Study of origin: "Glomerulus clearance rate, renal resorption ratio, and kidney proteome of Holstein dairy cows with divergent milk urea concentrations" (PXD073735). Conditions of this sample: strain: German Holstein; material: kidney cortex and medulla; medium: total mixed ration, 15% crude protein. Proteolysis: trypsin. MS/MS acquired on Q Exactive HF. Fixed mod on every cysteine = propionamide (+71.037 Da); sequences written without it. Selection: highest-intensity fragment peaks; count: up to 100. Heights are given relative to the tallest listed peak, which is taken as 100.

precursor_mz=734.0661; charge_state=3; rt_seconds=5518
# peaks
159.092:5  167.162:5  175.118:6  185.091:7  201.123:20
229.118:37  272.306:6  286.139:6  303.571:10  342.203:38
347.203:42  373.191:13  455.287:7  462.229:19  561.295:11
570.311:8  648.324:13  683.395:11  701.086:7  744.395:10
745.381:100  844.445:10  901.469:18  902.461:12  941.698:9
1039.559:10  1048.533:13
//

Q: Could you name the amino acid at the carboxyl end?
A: R, arginine.

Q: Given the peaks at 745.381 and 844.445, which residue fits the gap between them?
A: The gap is 99.064, which matches valine (V), residue mass 99.068.

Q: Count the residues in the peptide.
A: It has 21 residues.

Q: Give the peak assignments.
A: 175.12 [y1]; 185.09 [internal PS]; 201.12 [a2]; 229.12 [b2]; 286.14 [internal DGL]; 342.20 [b3]; 347.20 [y3]; 373.19 [y7²⁺]; 455.29 [b4]; 462.23 [y4]; 561.30 [y5]; 570.31 [b5]; 648.32 [y6]; 683.40 [b6]; 745.38 [y7]; 844.45 [y8]; 901.47 [y9]; 1039.56 [b10]; 1048.53 [y10]

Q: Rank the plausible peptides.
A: DLLLDLIADGLFGVPSVN(+0.98)TAR, secure, 98%

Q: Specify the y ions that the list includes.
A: y1, y3, y4, y5, y6, y7, y8, y9 and y10.

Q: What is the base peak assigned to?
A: The ion at m/z 745.381 is y7, corresponding to the last 7 residues (PSVNTAR), charge 1+.

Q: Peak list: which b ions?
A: b2, b3, b4, b5, b6 and b10.